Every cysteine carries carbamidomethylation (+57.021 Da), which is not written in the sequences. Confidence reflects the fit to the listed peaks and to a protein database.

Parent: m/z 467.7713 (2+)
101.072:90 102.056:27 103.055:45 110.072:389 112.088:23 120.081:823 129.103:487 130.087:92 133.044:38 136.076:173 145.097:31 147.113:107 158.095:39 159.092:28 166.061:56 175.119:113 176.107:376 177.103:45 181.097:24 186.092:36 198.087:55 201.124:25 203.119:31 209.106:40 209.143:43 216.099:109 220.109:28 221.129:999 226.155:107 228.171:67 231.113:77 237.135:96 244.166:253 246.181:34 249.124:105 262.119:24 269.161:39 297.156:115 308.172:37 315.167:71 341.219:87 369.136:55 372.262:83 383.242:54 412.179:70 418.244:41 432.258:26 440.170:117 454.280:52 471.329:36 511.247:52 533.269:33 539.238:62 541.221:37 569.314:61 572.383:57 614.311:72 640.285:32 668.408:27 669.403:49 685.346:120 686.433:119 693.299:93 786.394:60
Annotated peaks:
ion	m/z
immonium F	120.081
y1-H2O	129.103
y1-NH3	130.087
y1	147.113
internal NT-H2O	198.087
internal TV	201.124
internal NT	216.099
a2	221.129
y2-H2O	226.155
internal VK	228.171
b2-H2O	231.113
y2	244.166
b2	249.124
internal FN	262.119
internal NTV-H2O	297.156
internal NTV	315.167
y3	372.262
y4	471.329
y5	572.383
y6-H2O	668.408
Top candidate: TFNTVKPK, probability 0.99
Mods: none; Formula: C43H71N11O12; Calculated mass: 933.5284 Da; Explained intensity: 54%; Cleavages seen: 6 of 7; Protein match: NADH dehydrogenase [ubiquinone] 1 alpha subcomplex subunit (nuo13.4, V5ILI8); Protein positions: 197-204; Taxon: Neurospora crassa; Precursor neutral mass: 933.528 Da

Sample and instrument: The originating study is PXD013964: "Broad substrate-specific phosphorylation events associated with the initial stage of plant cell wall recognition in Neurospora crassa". Sample origin: Neurospora crassa. The digestion used trypsin. Source instrument: Q Exactive.